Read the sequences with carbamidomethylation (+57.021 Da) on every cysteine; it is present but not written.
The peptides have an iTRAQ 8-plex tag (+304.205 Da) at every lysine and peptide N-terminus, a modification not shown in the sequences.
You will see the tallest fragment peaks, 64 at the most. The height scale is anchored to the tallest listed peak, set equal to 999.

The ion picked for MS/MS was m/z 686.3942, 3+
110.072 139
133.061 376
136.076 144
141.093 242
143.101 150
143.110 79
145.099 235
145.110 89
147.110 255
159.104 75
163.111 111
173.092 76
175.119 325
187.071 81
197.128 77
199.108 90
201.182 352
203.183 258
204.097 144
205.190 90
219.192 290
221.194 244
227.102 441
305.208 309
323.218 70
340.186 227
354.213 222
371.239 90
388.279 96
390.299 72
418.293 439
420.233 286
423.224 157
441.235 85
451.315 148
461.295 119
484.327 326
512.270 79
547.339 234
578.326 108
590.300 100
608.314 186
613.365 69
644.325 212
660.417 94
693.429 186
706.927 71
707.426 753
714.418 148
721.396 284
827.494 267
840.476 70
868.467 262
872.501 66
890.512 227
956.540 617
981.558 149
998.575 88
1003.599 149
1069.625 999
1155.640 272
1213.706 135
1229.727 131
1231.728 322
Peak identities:
m/z 133.06: y1
m/z 187.07: y2-NH3
m/z 204.10: y2
m/z 340.19: internal-PEL
m/z 420.23: b1
m/z 441.24: internal-PELT
m/z 512.27: internal-PELTA
m/z 590.30: b3-H2O
m/z 608.31: b3
m/z 644.33: y6
m/z 707.43: b7++
m/z 721.40: b4
m/z 840.48: a5
m/z 868.47: b5
m/z 981.56: b6
Match: DSTLFIKPELTAN
Match confidence: firm, 99%
Precursor mass error: -2.8 ppm
Share of listed intensity explained: 25%
Bonds covered: 8 of 12
Residues the ladder does not order: S2-T3, P8-T11

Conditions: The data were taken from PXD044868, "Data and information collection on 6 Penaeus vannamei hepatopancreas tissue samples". Species of origin: Penaeus vannamei. Digestion was done with trypsin. Spectra from Q Exactive HF.